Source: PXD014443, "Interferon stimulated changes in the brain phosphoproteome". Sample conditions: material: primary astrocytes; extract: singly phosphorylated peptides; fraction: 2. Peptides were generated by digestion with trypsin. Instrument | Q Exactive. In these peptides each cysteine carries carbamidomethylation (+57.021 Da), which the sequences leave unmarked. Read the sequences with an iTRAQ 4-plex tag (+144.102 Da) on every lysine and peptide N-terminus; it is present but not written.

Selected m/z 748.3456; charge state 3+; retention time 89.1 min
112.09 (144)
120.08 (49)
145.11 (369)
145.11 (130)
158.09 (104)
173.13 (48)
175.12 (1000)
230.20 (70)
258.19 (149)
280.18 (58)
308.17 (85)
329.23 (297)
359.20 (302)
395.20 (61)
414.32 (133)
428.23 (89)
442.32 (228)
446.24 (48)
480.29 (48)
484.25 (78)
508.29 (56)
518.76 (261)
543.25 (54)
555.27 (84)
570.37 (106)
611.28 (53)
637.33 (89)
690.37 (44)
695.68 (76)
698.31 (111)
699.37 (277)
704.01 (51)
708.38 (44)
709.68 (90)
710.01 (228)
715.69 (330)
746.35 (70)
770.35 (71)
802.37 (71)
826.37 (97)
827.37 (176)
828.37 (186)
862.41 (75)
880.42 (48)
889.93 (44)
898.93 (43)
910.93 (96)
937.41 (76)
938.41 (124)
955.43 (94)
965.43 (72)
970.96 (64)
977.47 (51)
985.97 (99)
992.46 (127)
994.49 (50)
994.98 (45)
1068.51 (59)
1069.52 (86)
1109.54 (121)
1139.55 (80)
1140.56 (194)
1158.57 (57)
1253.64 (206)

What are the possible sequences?
YSLEGGRSDS(+79.97)LRSFSSDR
Match confidence: probable

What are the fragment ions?
y(1): 175.12
y(5): 611.28
y(6): 698.31
y(8)²⁺: 484.25
b(1): 308.17
b(2): 395.20
b(3): 508.29
b(4): 637.33
b(9): 1109.54
b(9)²⁺: 555.27
y(1)-NH3: 158.09
y(9)-H3PO4²⁺: 518.76
b(17)-H3PO4²⁺: 985.97
a(1): 280.18
a(3): 480.29
p-H3PO4³⁺: 715.69
imm R-NH3: 112.09
imm F: 120.08
cleaved tag: 145.11

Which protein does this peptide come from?
Ankyrin-2 (Ank2, Q8C8R3), residues 889 to 906.

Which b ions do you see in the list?
b1, b2, b3, b4 and b9.

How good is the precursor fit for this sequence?
The error is +0.5 ppm, given a calculated m/z of 748.3452.

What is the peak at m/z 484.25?
m/z 484.25 corresponds to y(8)²⁺, i.e. the last 8 residues (LRSFSSDR), charge 2+.